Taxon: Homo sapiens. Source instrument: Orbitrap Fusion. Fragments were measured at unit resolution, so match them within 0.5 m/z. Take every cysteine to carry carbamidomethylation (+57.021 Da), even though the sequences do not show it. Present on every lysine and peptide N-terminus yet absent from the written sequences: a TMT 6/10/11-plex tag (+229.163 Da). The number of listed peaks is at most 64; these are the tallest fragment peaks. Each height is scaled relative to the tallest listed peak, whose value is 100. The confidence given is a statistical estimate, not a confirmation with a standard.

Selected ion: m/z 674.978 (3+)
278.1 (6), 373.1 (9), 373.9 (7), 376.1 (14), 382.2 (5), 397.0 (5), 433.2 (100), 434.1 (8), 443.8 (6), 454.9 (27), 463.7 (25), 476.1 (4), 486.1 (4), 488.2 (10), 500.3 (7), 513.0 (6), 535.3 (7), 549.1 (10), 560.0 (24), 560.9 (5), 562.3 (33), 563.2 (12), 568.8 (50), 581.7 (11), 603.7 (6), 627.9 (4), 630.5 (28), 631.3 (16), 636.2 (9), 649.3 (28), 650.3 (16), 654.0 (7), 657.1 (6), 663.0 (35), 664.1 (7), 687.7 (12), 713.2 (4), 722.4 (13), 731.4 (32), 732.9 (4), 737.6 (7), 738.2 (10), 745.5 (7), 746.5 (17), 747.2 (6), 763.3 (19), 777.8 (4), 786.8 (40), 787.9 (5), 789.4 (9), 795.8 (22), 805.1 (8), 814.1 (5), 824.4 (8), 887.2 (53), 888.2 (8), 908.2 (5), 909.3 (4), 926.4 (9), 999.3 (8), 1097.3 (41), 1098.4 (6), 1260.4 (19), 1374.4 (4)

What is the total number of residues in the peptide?
Its length is 13 residues.

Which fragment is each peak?
  376.1 y1 +K
  433.2 y2 +G
  562.3 y3 +E
  649.3 y4 +S
  763.3 y5 +N
  382.2 y5^2
  926.4 y6 +Y
  463.7 y6^2
  568.8 y8^2 +PI
  814.1 y12^2
  397.0 b1 +S[Phospho]
  887.2 b5
  1097.3 b7 +PI
  549.1 b7^2
  1260.4 b8 +Y
  630.5 b8^2
  1374.4 b9 +N
  687.7 b9^2
  731.4 b10^2 +S
  795.8 b11^2 +E
  824.4 b12^2 +G
  476.1 b2-H2O
  443.8 b6-H3PO4^2
  999.3 b7-H3PO4
  500.3 b7-H3PO4^2
  581.7 b8-H3PO4^2
  722.4 b10-H2O^2
  747.2 b11-H3PO4^2
  786.8 b11-H2O^2
  434.1 y2 13C
  888.2 b5 13C
  1098.4 b7 13C

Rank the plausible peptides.
S[Phospho]PS[Phospho]PEPIYNSEGK - 0.99

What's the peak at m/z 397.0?
The ion b1 accounts for m/z 397.0: the first residue (S), charge 1+.

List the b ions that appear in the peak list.
b1, b5, b7, b8, b9, b10, b11 and b12.

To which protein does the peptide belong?
Splicing factor 1 (SF1, Q15637), residues 80 to 92.

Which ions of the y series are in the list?
y1, y2, y3, y4, y5, y6, y8 and y12.